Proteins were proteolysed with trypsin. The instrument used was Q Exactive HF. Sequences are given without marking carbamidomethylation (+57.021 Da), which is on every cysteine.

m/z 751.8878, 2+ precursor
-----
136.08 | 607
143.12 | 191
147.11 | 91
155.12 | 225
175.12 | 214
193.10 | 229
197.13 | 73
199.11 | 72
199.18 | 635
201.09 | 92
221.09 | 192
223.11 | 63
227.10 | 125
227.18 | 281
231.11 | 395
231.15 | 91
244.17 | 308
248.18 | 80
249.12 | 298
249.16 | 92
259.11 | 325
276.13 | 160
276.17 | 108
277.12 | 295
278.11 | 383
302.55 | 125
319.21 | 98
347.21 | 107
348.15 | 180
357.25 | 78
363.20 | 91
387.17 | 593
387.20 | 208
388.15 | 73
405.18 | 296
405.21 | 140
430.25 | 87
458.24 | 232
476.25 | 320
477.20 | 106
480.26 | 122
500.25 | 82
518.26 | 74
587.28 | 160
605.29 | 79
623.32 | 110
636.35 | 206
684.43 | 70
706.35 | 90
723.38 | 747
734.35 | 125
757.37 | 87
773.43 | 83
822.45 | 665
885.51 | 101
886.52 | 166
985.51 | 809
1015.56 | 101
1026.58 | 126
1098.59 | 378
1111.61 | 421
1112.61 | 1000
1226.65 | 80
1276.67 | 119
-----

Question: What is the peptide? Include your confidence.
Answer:
- EFQLYVSGVFTGR (almost certain)

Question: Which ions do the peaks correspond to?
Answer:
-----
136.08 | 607 Imm-Y
143.12 | 191 ?
147.11 | 91 ?
155.12 | 225 ?
175.12 | 214 y_1
193.10 | 229 ?
197.13 | 73 ?
199.11 | 72 ?
199.18 | 635 ?
201.09 | 92 ?
221.09 | 192 ?
223.11 | 63 ?
227.10 | 125 ?
227.18 | 281 ?
231.11 | 395 ?
231.15 | 91 ?
244.17 | 308 ?
248.18 | 80 ?
249.12 | 298 a_2
249.16 | 92 ?
259.11 | 325 b_2-H2O
276.13 | 160 int(FQ)
276.17 | 108 ?
277.12 | 295 b_2
278.11 | 383 ?
302.55 | 125 ?
319.21 | 98 ?
347.21 | 107 ?
348.15 | 180 ?
357.25 | 78 ?
363.20 | 91 ?
387.17 | 593 b_3-H2O
387.20 | 208 ?
388.15 | 73 b_3-NH3
405.18 | 296 b_3
405.21 | 140 int(QLY)
430.25 | 87 ?
458.24 | 232 ?
476.25 | 320 ?
477.20 | 106 ?
480.26 | 122 y_4
500.25 | 82 b_4-H2O
518.26 | 74 b_4
587.28 | 160 ?
605.29 | 79 ?
623.32 | 110 ?
636.35 | 206 y_6
684.43 | 70 ?
706.35 | 90 y_7-NH3
723.38 | 747 y_7
734.35 | 125 ?
757.37 | 87 ?
773.43 | 83 ?
822.45 | 665 y_8
885.51 | 101 ?
886.52 | 166 ?
985.51 | 809 y_9
1015.56 | 101 ?
1026.58 | 126 ?
1098.59 | 378 y_10
1111.61 | 421 ?
1112.61 | 1000 ?
1226.65 | 80 y_11
1276.67 | 119 ?
-----

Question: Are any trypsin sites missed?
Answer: Missed cleavages: none.